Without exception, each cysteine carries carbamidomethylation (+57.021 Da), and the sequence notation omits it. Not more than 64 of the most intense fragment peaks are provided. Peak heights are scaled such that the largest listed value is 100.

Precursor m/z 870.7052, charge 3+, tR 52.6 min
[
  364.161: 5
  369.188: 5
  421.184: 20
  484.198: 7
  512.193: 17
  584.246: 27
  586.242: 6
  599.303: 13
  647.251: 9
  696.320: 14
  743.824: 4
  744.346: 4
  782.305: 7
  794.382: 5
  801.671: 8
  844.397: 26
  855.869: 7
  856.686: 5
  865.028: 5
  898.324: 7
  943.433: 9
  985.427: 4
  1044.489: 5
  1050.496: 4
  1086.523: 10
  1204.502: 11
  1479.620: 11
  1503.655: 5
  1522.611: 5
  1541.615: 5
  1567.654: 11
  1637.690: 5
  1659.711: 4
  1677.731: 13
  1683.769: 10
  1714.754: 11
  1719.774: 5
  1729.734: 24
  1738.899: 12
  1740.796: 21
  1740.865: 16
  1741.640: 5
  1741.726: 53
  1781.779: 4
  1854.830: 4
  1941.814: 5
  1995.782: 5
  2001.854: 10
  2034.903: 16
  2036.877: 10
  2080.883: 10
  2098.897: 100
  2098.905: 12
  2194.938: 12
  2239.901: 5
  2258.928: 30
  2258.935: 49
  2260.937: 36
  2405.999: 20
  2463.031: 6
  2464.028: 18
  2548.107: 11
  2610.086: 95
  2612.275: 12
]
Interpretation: FGFCPM[Oxidation]AAHEELCTTNEGVMHR
Probability correct: 0.99
Lower-ranked matches: -
Modifications: oxidation on M6; Elemental formula: C109H164N32O35S4; Theoretical neutral mass: 2609.0920 Da; Precursor error: +0.7 ppm; Source protein: Fibronectin (fn1b, A0A8C9ZX75); Observed mass: 2609.094 Da; Stretches of unproven order: A7-E11, T15-E17, G18-R22
What each peak is: 484.198 a4+ | 512.193 b4+ | 599.303 y5+ | 647.251 b11++ | 865.028 precursor-NH3+++ | 943.433 y8+ | 1044.489 y9+ | 1204.502 y10+ | 1854.830 y16+ | 2001.854 y17+ | 2034.903 y18-CH4SO+ | 2080.883 y18-H2O+ | 2098.905 y18+ | 2194.938 y19-CH4SO+ | 2258.935 y19+ | 2405.999 y20+ | 2463.031 y21+ | 2610.086 precursor+

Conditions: Digested with trypsin. These spectra were measured on timsTOF Pro.